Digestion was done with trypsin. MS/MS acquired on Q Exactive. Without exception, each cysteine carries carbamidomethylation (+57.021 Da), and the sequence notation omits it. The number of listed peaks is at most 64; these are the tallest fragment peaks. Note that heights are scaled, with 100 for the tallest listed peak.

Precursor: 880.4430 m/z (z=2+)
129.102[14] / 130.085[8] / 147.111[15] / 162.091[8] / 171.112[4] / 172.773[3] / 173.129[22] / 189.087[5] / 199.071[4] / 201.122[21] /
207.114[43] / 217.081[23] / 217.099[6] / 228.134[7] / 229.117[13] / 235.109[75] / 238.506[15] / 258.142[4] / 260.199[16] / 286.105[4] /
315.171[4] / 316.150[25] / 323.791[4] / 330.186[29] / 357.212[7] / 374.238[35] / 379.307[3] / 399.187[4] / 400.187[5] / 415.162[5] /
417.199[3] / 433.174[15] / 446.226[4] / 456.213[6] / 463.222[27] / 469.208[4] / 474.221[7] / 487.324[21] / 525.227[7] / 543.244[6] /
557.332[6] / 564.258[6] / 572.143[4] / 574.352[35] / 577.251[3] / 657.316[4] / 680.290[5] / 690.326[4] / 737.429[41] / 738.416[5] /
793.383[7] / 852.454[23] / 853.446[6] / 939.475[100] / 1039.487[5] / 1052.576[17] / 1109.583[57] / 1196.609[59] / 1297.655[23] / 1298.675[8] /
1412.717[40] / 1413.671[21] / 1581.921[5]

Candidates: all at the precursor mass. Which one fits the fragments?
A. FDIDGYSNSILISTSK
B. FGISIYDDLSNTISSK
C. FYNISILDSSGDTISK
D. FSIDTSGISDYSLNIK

The peptide is FSIDTSGISDYSLNIK (D). The matched b and y ions number 1 for A, 1 for B, 2 for C and 16 for D.

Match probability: 0.99
Assigned peaks: 129.102 y1-H2O | 130.085 y1-NH3 | 147.111 y1 | 171.112 internal GI | 173.129 internal SI-CO | 189.087 internal TS | 199.071 internal DT-H2O | 201.122 internal SI | 207.114 a2 | 217.081 internal DT | 217.099 b2-H2O | 228.134 internal LN | 229.117 internal ID | 235.109 b2 | 260.199 y2 | 316.150 internal SID | 330.186 b3-H2O | 357.212 y3-NH3 | 374.238 y3 | 417.199 internal SIDT | 463.222 b4 | 487.324 y4 | 557.332 y5-NH3 | 564.258 b5 | 574.352 y5 | 737.429 y6 | 852.454 y7 | 939.475 y8 | 1052.576 y9 | 1109.583 y10 | 1196.609 y11 | 1297.655 y12 | 1412.717 y13